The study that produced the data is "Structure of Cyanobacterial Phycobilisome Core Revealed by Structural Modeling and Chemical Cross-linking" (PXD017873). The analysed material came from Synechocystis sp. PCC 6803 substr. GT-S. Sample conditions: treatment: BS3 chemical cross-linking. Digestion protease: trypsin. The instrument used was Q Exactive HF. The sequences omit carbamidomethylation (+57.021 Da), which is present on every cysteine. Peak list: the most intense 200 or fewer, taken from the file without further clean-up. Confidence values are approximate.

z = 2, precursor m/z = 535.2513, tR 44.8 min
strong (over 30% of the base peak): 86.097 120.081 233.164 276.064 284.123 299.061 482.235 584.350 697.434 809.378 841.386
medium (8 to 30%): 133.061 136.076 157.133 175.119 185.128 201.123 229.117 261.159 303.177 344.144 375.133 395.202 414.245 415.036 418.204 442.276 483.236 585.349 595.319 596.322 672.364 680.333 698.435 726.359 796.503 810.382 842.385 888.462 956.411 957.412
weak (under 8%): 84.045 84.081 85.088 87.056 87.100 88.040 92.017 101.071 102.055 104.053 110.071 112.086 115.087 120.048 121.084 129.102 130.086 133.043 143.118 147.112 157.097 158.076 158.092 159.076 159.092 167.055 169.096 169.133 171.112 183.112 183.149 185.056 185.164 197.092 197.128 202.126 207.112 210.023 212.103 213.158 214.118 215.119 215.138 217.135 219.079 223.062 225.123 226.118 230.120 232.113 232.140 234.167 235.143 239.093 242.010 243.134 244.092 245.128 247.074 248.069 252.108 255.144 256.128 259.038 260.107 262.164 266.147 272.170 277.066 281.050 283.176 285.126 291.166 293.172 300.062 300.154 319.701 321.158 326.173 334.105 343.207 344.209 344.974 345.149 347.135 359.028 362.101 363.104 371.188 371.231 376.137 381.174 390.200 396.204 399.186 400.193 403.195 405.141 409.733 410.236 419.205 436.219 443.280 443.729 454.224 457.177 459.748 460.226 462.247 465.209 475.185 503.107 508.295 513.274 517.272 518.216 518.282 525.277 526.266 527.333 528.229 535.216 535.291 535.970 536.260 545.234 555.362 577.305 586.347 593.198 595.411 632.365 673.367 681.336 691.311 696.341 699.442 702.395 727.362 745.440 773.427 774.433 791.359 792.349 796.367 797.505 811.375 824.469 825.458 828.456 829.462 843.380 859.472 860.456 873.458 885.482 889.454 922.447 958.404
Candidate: LDDMLSGYR
P(correct): 99%
Could also be: none
PTMs: none
Formula: C45H72N12O16S
Calculated mass: 1068.4910 Da
Cleavages seen: 7 of 8
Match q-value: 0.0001
From protein: RfbJ protein (rfbJ, P73444)
Protein positions: 152-160
Observed mass: 1068.488 Da
Annotation:
y1	175.119
y3	395.202
y4	482.235
y5	595.319
y6	726.359
y7	841.386
y8	956.411
b2	229.117
b3	344.144
b4	475.185
y1-NH3	158.092
y2-NH3	321.158
y4-NH3	465.209
y5-H2O	577.305
b4-H2O	457.177
a2	201.123
internal-DDM	362.101
imm L/I	86.097
imm D	88.040
imm M	104.053
imm R-NH3	112.086
imm Y	136.076
imm L/I M+1	87.100
a2 M+1	202.126
b2 M+1	230.120
b3 M+1	345.149
internal-DDM M+1	363.104
y3 M+1	396.204
y4 M+1	483.236
y5 M+1	596.322
y6 M+1	727.362
y7 M+1	842.385
y8 M+1	957.412